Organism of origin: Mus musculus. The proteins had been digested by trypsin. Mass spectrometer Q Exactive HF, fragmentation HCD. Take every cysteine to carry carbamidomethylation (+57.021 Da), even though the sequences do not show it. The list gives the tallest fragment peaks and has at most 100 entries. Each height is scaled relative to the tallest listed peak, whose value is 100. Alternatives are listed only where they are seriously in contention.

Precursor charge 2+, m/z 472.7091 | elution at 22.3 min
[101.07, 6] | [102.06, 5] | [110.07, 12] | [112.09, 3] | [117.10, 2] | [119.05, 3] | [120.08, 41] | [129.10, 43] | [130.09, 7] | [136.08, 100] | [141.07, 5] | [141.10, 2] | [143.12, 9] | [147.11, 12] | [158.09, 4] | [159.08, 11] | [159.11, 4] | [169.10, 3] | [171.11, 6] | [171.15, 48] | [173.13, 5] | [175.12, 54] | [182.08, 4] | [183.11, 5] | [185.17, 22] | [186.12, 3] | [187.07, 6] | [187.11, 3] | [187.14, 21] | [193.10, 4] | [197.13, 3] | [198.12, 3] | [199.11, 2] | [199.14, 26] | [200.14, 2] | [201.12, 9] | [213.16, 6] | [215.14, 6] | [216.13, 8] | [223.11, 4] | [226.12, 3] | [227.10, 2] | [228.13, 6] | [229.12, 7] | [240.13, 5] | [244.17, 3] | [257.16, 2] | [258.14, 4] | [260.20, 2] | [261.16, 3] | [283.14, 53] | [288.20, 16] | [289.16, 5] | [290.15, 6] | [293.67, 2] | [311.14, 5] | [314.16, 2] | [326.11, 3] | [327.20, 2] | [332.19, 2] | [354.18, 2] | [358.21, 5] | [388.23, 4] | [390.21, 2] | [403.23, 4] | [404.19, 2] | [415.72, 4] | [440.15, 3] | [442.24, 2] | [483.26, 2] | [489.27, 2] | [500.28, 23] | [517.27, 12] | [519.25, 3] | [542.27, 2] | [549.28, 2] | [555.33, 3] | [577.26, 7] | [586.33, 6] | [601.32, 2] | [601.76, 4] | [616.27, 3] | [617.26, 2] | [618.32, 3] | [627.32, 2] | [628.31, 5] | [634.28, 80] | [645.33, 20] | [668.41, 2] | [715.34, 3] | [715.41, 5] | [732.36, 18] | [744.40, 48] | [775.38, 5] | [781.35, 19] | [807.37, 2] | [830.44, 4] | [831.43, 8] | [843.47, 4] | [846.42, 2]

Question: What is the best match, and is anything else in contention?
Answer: {"YFGGTEDR": 0.98}

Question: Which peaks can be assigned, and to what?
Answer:
* 102.06 = immonium E
* 112.09 = immonium R-NH3
* 120.08 = immonium F
* 136.08 = immonium Y
* 158.09 = y1-NH3
* 175.12 = y1
* 283.14 = a2
* 290.15 = y2
* 311.14 = b2
* 577.26 = y5
* 616.27 = y6-H2O
* 617.26 = y6-NH3
* 634.28 = y6
* 781.35 = y7
Looks chimeric with: VASSPEDLK (2+), giving y1 147.11, b2 171.11, b3 258.14, y2 260.20, y5 601.32, y7 775.38, y8 846.42